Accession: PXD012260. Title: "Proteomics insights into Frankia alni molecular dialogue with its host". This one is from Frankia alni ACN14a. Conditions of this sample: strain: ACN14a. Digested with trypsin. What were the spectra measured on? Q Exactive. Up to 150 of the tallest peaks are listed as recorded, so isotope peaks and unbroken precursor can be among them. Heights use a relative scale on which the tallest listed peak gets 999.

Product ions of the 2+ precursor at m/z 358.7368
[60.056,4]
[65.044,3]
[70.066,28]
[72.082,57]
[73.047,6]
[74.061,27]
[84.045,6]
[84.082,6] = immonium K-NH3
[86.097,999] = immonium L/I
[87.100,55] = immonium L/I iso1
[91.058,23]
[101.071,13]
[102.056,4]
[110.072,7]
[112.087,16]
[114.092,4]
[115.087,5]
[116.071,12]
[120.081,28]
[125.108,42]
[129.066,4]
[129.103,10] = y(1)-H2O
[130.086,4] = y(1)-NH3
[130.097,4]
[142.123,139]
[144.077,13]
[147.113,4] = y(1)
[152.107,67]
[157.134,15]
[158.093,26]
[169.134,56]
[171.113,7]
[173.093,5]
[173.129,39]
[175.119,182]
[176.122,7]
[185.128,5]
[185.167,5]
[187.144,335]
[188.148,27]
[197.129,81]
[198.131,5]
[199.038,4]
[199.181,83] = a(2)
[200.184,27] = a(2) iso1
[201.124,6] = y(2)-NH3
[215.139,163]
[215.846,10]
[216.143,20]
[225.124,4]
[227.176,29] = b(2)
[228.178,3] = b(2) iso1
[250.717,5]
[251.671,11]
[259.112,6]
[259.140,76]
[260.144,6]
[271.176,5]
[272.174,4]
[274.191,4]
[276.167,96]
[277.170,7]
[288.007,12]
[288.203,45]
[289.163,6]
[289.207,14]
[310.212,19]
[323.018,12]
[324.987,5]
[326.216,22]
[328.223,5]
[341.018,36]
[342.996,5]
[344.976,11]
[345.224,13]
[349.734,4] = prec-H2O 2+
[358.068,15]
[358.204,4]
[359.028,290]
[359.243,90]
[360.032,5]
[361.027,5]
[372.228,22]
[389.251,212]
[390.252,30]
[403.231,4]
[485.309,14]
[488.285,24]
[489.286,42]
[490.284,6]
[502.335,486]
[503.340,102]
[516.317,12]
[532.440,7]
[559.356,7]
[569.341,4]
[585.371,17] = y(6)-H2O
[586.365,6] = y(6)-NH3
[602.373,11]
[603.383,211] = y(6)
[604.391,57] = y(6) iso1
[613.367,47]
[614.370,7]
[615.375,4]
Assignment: LLSGKAK
Conf.: fair